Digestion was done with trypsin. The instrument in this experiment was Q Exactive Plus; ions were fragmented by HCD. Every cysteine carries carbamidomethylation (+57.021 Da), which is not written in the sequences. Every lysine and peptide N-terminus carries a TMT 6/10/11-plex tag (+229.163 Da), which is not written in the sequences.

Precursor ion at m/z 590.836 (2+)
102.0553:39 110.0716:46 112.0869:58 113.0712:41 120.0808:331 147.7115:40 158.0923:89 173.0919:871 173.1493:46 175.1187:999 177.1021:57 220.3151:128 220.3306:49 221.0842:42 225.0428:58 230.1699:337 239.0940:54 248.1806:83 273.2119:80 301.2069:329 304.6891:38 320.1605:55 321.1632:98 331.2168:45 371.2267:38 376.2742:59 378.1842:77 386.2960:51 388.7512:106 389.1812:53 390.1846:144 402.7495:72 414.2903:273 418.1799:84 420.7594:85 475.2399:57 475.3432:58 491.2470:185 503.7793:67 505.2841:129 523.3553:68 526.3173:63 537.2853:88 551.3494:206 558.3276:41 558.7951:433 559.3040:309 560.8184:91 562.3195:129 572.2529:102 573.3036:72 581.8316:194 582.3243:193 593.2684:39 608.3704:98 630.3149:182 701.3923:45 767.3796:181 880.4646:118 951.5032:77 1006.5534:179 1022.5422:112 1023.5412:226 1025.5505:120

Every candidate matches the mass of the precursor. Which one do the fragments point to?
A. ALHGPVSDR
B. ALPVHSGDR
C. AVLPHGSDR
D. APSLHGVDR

A, sequence ALHGPVSDR. b and y ions matched to peaks: 13 for A, 7 for B, 6 for C and 5 for D.

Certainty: confident
Matched peaks:
110.0716 H immonium
112.0869 R-NH3 immonium
158.0923 y1-NH3
175.1187 y1
230.1699 cleaved tag
273.2119 a1
301.2069 b1
304.6891 b4 2+
386.2960 a2
402.7495 b6 2+
414.2903 b2
503.7793 b8 2+
523.3553 a3
551.3494 b3
573.3036 y5
581.8316 precursor-H2O 2+
582.3243 precursor-NH3 2+
608.3704 b4
630.3149 y6
767.3796 y7
880.4646 y8
1006.5534 b8